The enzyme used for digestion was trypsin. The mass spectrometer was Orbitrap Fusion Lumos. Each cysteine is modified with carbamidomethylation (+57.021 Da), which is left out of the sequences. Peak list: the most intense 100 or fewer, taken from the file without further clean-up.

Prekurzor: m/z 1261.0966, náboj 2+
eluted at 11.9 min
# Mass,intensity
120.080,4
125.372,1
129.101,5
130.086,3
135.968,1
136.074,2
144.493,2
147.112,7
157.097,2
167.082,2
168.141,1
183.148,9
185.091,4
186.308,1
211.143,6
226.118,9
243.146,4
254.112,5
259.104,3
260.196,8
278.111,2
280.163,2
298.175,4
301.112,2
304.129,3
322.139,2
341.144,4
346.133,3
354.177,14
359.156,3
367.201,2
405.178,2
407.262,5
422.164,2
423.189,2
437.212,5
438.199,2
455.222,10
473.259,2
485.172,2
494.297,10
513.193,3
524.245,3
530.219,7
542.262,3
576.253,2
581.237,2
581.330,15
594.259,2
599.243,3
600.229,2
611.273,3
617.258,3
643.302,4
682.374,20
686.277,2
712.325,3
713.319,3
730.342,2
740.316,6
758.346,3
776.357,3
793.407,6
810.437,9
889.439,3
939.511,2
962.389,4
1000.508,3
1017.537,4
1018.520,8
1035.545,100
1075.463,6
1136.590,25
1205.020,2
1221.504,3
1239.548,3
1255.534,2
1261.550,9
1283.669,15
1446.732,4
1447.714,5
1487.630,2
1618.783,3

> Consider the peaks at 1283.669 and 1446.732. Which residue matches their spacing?
The spacing of 163.063 matches tyrosine (Y), whose residue mass is 163.063.

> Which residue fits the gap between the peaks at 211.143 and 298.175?
A difference of 87.032 is observed; it matches serine (S), residue mass 87.032.

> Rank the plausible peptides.
LPSSSGNSSSGNYFTPQQTSSFLK
Certainty: near certain, 99%

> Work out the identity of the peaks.
mz,ion
120.080,Imm-F
129.101,y1-H2O
130.086,y1-NH3
136.074,Imm-Y
147.112,y1
157.097,int(PS-CO)
167.082,int(PS-H2O)
183.148,a2
185.091,int(PS)
211.143,b2
226.118,int(PQ)
259.104,int(SGN)
260.196,y2
278.111,int(NY)
280.163,b3-H2O
298.175,b3
304.129,int(SSF-H2O)
322.139,int(SSF)
346.133,int(SSGN)
354.177,int(PQQ)
359.156,int(PSSS)
367.201,b4-H2O
407.262,y3
422.164,int(SGNY)
423.189,int(TSSF)
455.222,int(TPQQ)
494.297,y4
530.219,int(PSSSGN)
581.330,y5
643.302,b7
682.374,y6
712.325,b8-H2O
730.342,b8
793.407,y7-NH3
810.437,y7
1017.537,y9-H2O
1018.520,y9-NH3
1035.545,y9
1075.463,b12
1136.590,y10
1221.504,b13-NH3
1283.669,y11
1446.732,y12

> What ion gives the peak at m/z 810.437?
The peak at m/z 810.437 is assigned to y7, which represents the last 7 residues (QTSSFLK), charge 1+.

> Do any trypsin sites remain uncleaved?
Missed sites: 0.

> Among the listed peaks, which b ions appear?
b2, b3, b7, b8 and b12.